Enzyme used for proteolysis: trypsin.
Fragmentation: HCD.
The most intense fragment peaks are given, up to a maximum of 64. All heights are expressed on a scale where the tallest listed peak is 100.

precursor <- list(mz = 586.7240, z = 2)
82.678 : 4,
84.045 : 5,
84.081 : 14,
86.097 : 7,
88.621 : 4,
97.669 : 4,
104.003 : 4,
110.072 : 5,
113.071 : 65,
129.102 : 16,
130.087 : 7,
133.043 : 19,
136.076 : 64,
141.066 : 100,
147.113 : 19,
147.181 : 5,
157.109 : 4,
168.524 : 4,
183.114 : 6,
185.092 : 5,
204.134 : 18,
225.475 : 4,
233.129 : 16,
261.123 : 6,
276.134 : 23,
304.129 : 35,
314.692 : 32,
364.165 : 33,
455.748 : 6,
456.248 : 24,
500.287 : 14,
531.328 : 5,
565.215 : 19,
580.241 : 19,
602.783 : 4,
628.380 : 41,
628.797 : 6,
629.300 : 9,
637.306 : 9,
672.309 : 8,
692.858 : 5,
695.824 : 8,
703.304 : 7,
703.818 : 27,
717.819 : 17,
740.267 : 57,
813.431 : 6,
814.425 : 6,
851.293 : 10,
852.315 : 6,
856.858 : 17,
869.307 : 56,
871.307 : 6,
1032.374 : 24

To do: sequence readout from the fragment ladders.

The neutral mass of the precursor (m/z 586.7240, 2+) is 1171.433 Da.

Beginning at water plus a proton (19.018), read the y ions from the C-terminus:
y1 147.113: +128.095 = K
y2 204.134: +57.021 = G
y3 364.165: +160.031 = C(+57.02)
y5 580.241: +216.076 = a gap that may be D + T, or E + S (this step gives no order)
y6 740.267: +160.026 = C(+57.02)
y7 869.307: +129.040 = E
y8 1032.374: +163.067 = Y
Step from the last y ion to MH+: 140.07 = P with the terminal +43.01

Reading the b ions from the N-terminus, with a proton (1.007) as the start:
b1 141.066: +140.059 = P with the terminal +43.01
b2 304.129: +163.063 = Y

So far the sequence reads [Carbamyl]-PYEC[Carbamidomethyl]<216.076>C[Carbamidomethyl]GK, with masses in place of the unread parts.

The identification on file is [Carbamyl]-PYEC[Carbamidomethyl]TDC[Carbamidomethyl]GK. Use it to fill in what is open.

TD weighs 216.075, for the gap of 216.076.
Calculated mass 1171.427 Da; observed 1171.433 Da.

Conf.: near certain, 99%
Identified fragments:
- y1, 147.11
- y2, 204.13
- y3, 364.17
- y5, 580.24
- y6, 740.27
- y7, 869.31
- y8, 1032.37
- b1, 141.07
- b2, 304.13
- y1-18, 129.10
- y1-17, 130.09
- a1, 113.07
- a2, 276.13
- E-18 immonium, 84.05
- K-17 immonium, 84.08
- C(cam) immonium, 133.04
- Y immonium, 136.08